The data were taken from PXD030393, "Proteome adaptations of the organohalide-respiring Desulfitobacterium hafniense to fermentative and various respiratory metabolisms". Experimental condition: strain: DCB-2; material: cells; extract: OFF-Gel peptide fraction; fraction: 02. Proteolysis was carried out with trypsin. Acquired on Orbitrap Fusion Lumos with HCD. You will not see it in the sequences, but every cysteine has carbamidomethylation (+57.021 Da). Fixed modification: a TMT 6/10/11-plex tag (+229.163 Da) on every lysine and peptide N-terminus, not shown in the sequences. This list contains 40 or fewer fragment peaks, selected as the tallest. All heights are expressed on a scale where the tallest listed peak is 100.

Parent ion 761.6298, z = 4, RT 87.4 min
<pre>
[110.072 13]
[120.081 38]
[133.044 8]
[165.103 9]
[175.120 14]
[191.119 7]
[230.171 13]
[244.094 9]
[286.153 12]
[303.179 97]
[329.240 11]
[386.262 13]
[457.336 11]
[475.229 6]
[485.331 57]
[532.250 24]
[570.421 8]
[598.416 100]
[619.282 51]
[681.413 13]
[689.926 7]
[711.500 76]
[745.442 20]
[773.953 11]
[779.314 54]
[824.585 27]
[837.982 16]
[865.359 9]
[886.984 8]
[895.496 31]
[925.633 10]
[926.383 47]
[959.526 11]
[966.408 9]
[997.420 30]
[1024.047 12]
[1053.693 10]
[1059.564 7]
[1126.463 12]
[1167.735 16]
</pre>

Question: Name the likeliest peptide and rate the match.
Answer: VGVIILTGANHGQGQDQEAFCSGGDQR (0.99)

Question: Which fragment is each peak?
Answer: y1 = 175.120, y2 = 303.179, y4 = 475.229, y5 = 532.250, y6 = 619.282, y7 = 779.314, y8 = 926.383, y9 = 997.420, y10 = 1126.463, b1 = 329.240, b2 = 386.262, b3 = 485.331, b4 = 598.416, b5 = 711.500, b6 = 824.585, b7 = 925.633, b9 = 1053.693, b10 = 1167.735, b12²⁺ = 681.413, b13²⁺ = 745.442, b14²⁺ = 773.953, b15²⁺ = 837.982, b16²⁺ = 895.496, b17²⁺ = 959.526, b18²⁺ = 1024.047, b19²⁺ = 1059.564, y2-NH3 = 286.153, b16-NH3²⁺ = 886.984, a3 = 457.336, a4 = 570.421, internal QD = 244.094, Imm-H = 110.072, Imm-F = 120.081, Imm-C(cam) = 133.044, whole tag = 230.171

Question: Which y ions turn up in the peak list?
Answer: y1, y2, y4, y5, y6, y7, y8, y9 and y10.